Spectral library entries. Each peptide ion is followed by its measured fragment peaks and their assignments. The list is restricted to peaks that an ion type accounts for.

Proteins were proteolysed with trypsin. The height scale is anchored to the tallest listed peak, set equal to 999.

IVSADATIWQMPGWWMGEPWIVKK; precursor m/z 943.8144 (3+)
> 213.16;366 <b2>
> 275.21;72 <y2>
> 282.18;64 <b3-H2O>
> 300.19;81 <b3>
> 315.14;251 <internal-WQ>
> 374.27;79 <y3>
> 428.23;83 <internal-IWQ>
> 446.19;89 <internal-WQM>
> 640.32;82 <b7-H2O>
> 770.49;447 <y6>
> 807.42;94 <y13^2>
> 956.55;311 <y8>
> 1030.01;118 <y16^2>
> 1087.59;314 <y9>
> 1273.67;257 <y10>
> 1516.78;77 <y12>
> 1613.83;999 <y13>
> 1744.86;255 <y14>
> 2059.03;99 <y16>
Certainty: 0.99

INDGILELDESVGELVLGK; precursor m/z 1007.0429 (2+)
> 204.13;180 <y2>
> 228.13;102 <b2>
> 230.08;102 <internal-ND>
> 243.13;77 <internal-LE>
> 286.14;168 <internal-DGI>
> 287.10;235 <internal-NDG>
> 317.22;299 <y3>
> 343.16;114 <b3>
> 372.19;102 <a4>
> 383.16;206 <b4-NH3>
> 399.22;112 <internal-DGIL>
> 400.18;574 <b4>
> 416.29;168 <y4>
> 485.27;273 <a5>
> 496.24;103 <b5-NH3>
> 513.27;229 <b5>
> 529.37;162 <y5>
> 658.41;52 <y6>
> 715.43;352 <y7>
> 738.37;59 <b7-NH3>
> 755.40;69 <b7>
> 814.51;95 <y8>
> 901.53;202 <y9>
> 1030.58;249 <y10>
> 1145.60;564 <y11>
> 1258.69;579 <y12>
> 1369.73;57 <y13-H2O>
> 1387.73;706 <y13>
> 1500.81;999 <y14>
Certainty: 0.99